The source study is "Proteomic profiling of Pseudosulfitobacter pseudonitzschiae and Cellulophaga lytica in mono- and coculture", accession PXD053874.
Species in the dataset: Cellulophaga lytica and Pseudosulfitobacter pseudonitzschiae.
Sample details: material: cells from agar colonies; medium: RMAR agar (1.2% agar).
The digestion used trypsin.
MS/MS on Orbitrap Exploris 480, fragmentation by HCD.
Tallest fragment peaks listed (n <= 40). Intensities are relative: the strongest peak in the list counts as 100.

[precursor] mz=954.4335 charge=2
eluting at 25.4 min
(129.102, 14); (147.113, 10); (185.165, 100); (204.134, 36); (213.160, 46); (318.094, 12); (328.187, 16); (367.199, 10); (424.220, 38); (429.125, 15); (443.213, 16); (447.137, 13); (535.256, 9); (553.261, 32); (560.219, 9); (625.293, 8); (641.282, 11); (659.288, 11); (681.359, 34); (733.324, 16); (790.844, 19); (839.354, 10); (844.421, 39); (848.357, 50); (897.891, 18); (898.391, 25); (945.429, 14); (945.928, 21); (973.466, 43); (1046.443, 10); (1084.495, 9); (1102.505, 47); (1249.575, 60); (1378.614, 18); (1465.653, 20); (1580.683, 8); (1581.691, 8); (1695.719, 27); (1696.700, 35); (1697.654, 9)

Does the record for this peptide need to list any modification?
No.

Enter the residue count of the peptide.
16 residues long.

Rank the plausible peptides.
LVDDSEFEEYKEGYGK (near certain, 99%)

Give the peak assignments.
{"y1-H2O": 129.102, "y1": 147.113, "a2": 185.165, "y2": 204.134, "b2": 213.160, "internal DDS": 318.094, "b3": 328.187, "y3": 367.199, "y4": 424.220, "b4": 443.213, "internal DDSE": 447.137, "y5-H2O": 535.256, "y5": 553.261, "y10²⁺": 625.293, "b6-H2O": 641.282, "b6": 659.288, "y6": 681.359, "y12²⁺": 733.324, "y13²⁺": 790.844, "y14-H2O²⁺": 839.354, "y7": 844.421, "y14²⁺": 848.357, "y15²⁺": 897.891, "y15²⁺ 13C": 898.391, "precursor-H2O²⁺": 945.429, "precursor-NH3²⁺": 945.928, "y8": 973.466, "b9-H2O": 1046.443, "y9-H2O": 1084.495, "y9": 1102.505, "y10": 1249.575, "y11": 1378.614, "y12": 1465.653, "y13": 1580.683, "y13 13C": 1581.691, "y14": 1695.719}

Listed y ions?
y1, y2, y3, y4, y5, y6, y7, y8, y9, y10, y11, y12, y13, y14 and y15.

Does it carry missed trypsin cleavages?
The peptide has 1, after K11.